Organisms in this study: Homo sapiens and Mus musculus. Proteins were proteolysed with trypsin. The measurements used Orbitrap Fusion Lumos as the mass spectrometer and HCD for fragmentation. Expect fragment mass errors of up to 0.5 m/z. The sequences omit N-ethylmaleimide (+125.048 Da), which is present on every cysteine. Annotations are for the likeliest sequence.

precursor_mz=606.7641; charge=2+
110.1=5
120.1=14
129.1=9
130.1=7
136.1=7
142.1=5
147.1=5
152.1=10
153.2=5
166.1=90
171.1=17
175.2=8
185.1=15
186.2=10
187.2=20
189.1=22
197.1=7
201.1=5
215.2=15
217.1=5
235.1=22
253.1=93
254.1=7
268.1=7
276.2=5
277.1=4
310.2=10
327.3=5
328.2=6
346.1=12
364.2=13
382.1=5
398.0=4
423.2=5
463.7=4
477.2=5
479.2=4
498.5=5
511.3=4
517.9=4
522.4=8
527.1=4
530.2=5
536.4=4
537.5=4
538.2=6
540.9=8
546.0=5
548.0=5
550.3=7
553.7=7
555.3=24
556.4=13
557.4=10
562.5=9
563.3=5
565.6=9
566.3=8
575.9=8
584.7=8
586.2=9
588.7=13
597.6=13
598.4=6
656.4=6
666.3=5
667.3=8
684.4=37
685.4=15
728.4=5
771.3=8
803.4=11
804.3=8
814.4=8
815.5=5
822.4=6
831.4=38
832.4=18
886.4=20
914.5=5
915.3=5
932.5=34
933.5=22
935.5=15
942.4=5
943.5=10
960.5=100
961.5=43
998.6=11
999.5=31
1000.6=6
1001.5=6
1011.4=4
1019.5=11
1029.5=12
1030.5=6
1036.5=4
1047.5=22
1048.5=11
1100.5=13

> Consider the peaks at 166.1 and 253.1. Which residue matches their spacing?
The separation is 87.0, consistent with serine (S) at residue mass 87.0.

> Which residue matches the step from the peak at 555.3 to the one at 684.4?
Taking the difference yields 129.1, in agreement with glutamate (E), residue mass 129.0.

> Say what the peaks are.
166.1 [y1 +M(ox)]; 253.1 [y2 +S]; 382.1 [y3 +E]; 886.4 [y7]; 171.1 [b1 +(ac)-Q]; 327.3 [b2 +R]; 555.3 [b4 +ID]; 684.4 [b5 +E]; 831.4 [b6 +F]; 960.5 [b7 +E]; 1047.5 [b8 +S]; 235.1 [y2-H2O]; 364.2 [y3-H2O]; 511.3 [y4-H2O]; 310.2 [b2-NH3]; 538.2 [b4-NH3]; 666.3 [b5-H2O]; 667.3 [b5-NH3]; 814.4 [b6-NH3]; 942.4 [b7-H2O]; 943.5 [b7-NH3]; 1029.5 [b8-H2O]; 656.4 [a5]; 803.4 [a6]; 932.5 [a7]; 1019.5 [a8]; 597.6 [prec-H2O++]; 120.1 [imm. F]; 685.4 [b5 M+1]; 815.5 [b6-NH3 M+1]; 832.4 [b6 M+1]; 961.5 [b7 M+1]; 1048.5 [b8 M+1]

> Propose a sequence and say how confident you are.
(ac)-QRIDEFESM(ox)
Estimated probability: 0.85
Runners-up: -

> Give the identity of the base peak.
Assignment for m/z 960.5: b7, i.e. the first 7 residues (QRIDEFE), charge 1+.

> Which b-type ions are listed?
b1, b2, b4, b5, b6, b7 and b8.